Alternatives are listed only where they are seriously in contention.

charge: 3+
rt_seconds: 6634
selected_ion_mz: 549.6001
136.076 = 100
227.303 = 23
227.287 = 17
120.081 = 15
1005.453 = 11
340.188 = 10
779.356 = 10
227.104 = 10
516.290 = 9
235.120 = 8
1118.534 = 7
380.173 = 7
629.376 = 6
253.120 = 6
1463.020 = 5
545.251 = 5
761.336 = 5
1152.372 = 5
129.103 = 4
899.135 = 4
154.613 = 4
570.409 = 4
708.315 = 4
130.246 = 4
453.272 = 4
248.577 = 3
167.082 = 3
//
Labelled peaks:
ion	m/z
Y immonium	136.076
F immonium	120.081
b8	1005.453
internal PEL	340.188
b6	779.356
internal PE	227.104
b2	235.120
b9	1118.534
b3-H2O	380.173
y2	253.120
b4	545.251
b6-H2O	761.336
b5	708.315
internal PELL	453.272
Best match: HPYFYAPELLYYA
Chance of being right: 99%
Alternative assignments: n/a
Elemental formula: C84H107N15O20
Theoretical neutral mass: 1645.7817 Da
Error: -1.9 ppm
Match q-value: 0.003
Species: Bos taurus
Specificity: one end was not made by the enzyme

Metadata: The material is from Arabidopsis thaliana. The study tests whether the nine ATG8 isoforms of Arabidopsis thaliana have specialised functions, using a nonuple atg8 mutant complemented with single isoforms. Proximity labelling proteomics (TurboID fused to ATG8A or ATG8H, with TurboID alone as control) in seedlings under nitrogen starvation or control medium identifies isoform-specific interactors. The sample: strain: Col-0; material: seedlings, 7-day-old; extract: streptavidin pull-down of biotinylated proteins, on-bead trypsin digest. Cleavage enzyme: trypsin. The mass spectrometer used was Orbitrap Exploris 480, with HCD as the fragmentation method.